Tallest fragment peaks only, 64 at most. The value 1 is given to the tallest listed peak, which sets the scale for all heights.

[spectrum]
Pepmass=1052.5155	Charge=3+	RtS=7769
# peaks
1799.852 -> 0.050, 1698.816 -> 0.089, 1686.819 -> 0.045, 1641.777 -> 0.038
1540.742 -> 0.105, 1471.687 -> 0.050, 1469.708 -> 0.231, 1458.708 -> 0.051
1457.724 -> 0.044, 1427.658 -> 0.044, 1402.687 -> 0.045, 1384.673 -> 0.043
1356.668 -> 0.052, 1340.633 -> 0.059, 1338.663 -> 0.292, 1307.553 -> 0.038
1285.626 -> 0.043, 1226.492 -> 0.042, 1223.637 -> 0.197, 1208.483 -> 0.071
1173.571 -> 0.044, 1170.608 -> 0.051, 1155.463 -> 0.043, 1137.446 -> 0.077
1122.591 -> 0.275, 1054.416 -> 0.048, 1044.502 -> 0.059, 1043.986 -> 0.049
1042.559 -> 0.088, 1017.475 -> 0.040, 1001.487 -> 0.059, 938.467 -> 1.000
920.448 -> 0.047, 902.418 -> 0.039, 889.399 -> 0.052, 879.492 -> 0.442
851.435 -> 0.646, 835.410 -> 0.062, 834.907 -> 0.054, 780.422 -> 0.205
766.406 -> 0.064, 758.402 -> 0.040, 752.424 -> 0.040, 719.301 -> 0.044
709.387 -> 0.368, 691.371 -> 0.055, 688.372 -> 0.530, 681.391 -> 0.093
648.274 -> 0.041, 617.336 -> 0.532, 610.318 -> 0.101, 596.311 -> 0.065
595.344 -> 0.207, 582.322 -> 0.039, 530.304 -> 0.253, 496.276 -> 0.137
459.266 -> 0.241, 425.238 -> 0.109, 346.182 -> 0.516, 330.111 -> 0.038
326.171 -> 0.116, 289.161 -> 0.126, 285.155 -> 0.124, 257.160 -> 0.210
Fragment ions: y3 289.161 | y4 346.182 | y5 459.266 | y6 530.304 | y7 617.336 | y8 688.372 | y9 851.435 | y10 938.467 | y12 1122.591 | y13 1223.637 | y14 1338.663 | y15 1469.708 | y16 1540.742 | y17 1641.777 | y18 1698.816 | y19 1799.852 | b4 285.155 | b7 610.318 | b8 709.387 | b9 780.422 | b10 879.492 | b11 1042.559 | b12 1170.608 | b14 1356.668 | b15 1457.724 | b18 1686.819 | y10-H2O 920.448 | b8-H2O 691.371 | a4 257.160 | a7 582.322 | a8 681.391 | a9 752.424 | int(IPD) 326.171 | int(PDLV) 425.238 | int(PDLVA) 496.276 | int(PDLVAV) 595.344
Proposed peptide: GGGIPDLVAVYQDATGTAMDTALSYASAIGGGR, secure, 99%
Molecular formula: C135H215N37O48S
Bonds covered: 23 of 32
Measured neutral mass: 3154.525 Da
Order not shown by the fragments: G1-I4, P5-L7, D13-A14, A22-L23, G31-R33

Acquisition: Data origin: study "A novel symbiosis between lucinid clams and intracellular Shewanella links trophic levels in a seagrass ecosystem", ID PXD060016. Metaproteomic study of gill tissue from the lucinid clam Loripes orbiculatus collected in intertidal seagrass meadows at two sites, characterising the sulfur-oxidizing symbiont and a novel intracellular Shewanella symbiont. Twenty specimens (10 per site) were analysed. Experimental condition: organism: Loripes orbiculatus with symbionts (Candidatus Thiodiazotropha taylori, Shewanella sp.); material: gill tissue; setting: intertidal seagrass sediment. Digest: trypsin. Instrument: Q Exactive HF (fragmentation by HCD).